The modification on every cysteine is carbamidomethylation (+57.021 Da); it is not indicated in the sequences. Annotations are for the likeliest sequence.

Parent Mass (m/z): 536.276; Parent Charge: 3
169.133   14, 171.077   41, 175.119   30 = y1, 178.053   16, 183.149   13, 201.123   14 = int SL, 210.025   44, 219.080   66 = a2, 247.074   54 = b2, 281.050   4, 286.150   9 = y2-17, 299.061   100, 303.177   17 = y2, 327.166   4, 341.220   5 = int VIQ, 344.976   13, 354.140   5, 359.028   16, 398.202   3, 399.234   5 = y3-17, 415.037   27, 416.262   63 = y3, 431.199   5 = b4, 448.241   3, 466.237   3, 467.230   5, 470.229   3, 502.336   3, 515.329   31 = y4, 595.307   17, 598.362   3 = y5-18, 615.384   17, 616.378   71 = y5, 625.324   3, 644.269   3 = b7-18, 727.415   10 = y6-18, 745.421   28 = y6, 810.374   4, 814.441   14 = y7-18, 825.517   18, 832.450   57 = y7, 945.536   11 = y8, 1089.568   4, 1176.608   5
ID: DMIASGSLSETVIQR, very high, 99%
Modifications: none | Bonds covered: 10 of 14 | From protein: Apolipoprotein B-100 isoform X1 (apobb.1, A0A1S3M8X5) | Taxon: Salmo salar | Stretches of unproven order: D1-M2, I3-A4, S5-S7

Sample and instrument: The sample derives from Salmo salar. Sample details: material: blood plasma. Digest: trypsin. Which instrument? Q Exactive.